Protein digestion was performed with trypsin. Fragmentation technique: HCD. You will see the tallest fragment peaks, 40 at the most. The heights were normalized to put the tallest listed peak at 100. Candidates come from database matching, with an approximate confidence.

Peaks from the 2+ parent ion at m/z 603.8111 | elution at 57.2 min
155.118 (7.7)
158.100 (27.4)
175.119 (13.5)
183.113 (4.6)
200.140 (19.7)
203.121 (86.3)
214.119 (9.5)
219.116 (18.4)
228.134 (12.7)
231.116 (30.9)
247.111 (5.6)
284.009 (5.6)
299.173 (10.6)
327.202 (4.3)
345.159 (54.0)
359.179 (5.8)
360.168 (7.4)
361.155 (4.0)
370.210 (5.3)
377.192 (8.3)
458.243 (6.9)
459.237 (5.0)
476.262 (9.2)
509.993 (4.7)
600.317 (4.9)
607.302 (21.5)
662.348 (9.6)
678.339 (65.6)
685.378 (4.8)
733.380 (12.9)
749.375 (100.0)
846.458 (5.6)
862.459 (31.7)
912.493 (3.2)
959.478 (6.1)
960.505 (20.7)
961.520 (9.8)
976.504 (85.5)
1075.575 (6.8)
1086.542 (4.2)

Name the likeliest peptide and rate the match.
MVNLAAMVW(+15.99)R, probable, 95%

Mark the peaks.
y6 (749.375), a2 (203.121), y8 (976.504), y5 (678.339), b3 (345.159), y7 (862.459), b2 (231.116), y4 (607.302), NL-28 internal (200.140), y1 (175.119), NL internal (228.134), NLA internal (299.173), VN internal (214.119), y3 (476.262), y2 (377.192), y2-17 (360.168), b4 (458.243), y9 (1075.575), y8-17 (959.478), NLAA internal (370.210), y3-17 (459.237), b6 (600.317), VNL internal (327.202)